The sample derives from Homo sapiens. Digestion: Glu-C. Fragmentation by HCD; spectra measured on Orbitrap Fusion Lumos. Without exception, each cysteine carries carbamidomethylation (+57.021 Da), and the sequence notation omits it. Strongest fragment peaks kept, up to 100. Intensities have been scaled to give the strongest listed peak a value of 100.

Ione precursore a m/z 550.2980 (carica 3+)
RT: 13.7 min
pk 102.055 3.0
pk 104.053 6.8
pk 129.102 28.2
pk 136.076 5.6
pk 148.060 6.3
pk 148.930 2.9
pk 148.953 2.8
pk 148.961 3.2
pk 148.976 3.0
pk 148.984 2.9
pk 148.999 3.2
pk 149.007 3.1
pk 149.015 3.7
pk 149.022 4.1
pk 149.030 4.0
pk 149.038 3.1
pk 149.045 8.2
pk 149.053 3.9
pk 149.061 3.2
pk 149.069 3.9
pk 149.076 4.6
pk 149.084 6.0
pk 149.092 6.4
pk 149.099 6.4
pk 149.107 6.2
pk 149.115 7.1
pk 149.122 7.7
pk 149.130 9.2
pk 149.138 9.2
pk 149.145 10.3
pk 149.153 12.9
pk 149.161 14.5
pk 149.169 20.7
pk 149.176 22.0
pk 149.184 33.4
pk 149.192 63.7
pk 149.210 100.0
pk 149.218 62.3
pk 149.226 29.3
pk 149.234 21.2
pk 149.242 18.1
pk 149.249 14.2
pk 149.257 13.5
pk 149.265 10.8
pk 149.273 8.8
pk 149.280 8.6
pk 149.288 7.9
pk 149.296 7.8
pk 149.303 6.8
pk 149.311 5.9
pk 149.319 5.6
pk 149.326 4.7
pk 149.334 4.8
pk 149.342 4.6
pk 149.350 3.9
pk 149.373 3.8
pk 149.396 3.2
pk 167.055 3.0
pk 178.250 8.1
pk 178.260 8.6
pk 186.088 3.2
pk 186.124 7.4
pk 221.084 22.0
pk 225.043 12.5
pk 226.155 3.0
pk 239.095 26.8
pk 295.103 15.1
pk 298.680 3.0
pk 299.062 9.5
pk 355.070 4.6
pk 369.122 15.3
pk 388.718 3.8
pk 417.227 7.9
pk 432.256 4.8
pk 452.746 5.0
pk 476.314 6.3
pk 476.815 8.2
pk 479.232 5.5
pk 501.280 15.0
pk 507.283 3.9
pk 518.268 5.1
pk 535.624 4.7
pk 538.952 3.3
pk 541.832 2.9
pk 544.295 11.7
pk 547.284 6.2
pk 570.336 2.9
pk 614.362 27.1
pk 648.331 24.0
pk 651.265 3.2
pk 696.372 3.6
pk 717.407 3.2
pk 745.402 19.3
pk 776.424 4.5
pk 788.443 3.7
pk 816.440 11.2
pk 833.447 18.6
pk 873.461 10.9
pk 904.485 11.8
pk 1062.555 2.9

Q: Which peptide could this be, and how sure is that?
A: TRLATAMAGKTDRKE
Certainty: 99%

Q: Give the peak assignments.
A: 102.055 [imm(E)] | 104.053 [imm(M)] | 148.060 [y1+] | 186.124 [b3++] | 298.680 [b6-H2O++] | 388.718 [y6++] | 417.227 [y7++] | 432.256 [y3+] | 452.746 [y8++] | 501.280 [b10++] | 518.268 [y9++] | 544.295 [prec-H2O+++] | 547.284 [y4+] | 614.362 [b6+] | 648.331 [y5+] | 696.372 [y13++] | 717.407 [a7+] | 745.402 [b7+] | 776.424 [y6+] | 788.443 [a8+] | 816.440 [b8+] | 833.447 [y7+] | 873.461 [b9+] | 904.485 [y8+]

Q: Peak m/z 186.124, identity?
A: It is b3++ at m/z 186.124: the first 3 residues (TRL), charge 2+.

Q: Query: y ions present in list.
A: y1, y3, y4, y5, y6, y7, y8, y9 and y13.